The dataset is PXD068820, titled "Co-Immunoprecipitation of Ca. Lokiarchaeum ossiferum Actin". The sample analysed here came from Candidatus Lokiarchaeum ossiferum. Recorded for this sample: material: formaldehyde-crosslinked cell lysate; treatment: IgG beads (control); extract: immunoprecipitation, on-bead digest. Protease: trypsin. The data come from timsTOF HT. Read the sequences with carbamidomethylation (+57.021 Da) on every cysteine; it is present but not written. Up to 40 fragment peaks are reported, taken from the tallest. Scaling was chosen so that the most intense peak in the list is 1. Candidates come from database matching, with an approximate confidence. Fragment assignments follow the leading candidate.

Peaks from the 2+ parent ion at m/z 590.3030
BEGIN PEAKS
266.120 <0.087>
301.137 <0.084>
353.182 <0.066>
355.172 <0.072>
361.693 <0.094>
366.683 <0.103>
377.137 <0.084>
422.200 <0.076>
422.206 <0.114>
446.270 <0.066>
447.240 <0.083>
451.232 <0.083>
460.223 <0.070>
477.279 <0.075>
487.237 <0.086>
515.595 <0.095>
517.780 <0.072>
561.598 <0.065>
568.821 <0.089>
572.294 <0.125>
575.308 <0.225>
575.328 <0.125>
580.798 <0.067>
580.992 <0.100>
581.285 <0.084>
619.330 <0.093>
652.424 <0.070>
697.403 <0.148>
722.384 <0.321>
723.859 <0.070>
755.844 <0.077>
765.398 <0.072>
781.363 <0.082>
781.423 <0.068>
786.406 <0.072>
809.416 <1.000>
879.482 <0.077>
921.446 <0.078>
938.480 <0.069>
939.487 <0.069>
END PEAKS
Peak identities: 353.182 -> b(3)-H2O+ | 361.693 -> y(6)++ | 446.270 -> y(4)+ | 575.308 -> y(5)+ | 722.384 -> y(6)+ | 809.416 -> y(7)+
Proposed peptides:
1. ELQSFESALR	probable
Elemental formula: C51H82N14O18 | Matched intensity: 38% | Cleavages seen: 4 of 9 | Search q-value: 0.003 | Source protein: Pyruvoyl-dependent arginine decarboxylase (pdaD, A0ABY6HQK8) | Organism: Candidatus Lokiarchaeum | Measured neutral mass: 1178.591 Da | Order not fixed by the main ion series: E1-Q3, S7-R10